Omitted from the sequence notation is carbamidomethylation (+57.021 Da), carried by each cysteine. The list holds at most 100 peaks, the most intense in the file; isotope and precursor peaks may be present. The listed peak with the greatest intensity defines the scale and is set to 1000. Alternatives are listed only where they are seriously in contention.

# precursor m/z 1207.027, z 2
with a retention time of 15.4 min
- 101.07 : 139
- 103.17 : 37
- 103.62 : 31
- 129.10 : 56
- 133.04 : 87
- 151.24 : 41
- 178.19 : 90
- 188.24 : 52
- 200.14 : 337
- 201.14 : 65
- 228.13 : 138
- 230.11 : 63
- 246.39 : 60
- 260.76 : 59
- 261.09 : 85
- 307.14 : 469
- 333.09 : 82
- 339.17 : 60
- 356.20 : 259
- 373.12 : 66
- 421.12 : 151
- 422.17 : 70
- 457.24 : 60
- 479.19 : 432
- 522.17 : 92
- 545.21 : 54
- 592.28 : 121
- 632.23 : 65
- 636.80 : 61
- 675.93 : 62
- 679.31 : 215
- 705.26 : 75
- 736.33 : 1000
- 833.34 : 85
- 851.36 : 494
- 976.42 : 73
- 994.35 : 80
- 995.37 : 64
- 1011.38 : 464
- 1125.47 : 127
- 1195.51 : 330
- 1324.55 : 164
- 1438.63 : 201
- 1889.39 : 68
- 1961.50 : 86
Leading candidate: NLQTCMEVLEALCDGSLGDCK
Confidence: very strong
Competing matches: n/a
Mods: only the fixed ones
Elemental formula: C96H161N27O37S4
Neutral mass: 2412.039 Da
Peak assignments:
y2	307.14
y3	422.17
y4	479.19
y5	592.28
y6	679.31
y7	736.33
y8	851.36
y9	1011.38
y11	1195.51
y12	1324.55
b2	228.13
b3	356.20
b4	457.24
b8	976.42
y1-H2O	129.10
y8-H2O	833.34
y9-NH3	994.35
b3-NH3	339.17
a2	200.14
internal-QT	230.11
internal-ME	261.09
internal-CDG	333.09
internal-CME	421.12
internal-TCME	522.17
Imm-Q	101.07
Imm-C(cam)	133.04
a2 isotope	201.14

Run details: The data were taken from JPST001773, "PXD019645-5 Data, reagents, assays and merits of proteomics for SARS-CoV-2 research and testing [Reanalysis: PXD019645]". The enzyme used for digestion was trypsin. Mass spectrometer used: Orbitrap Fusion Lumos.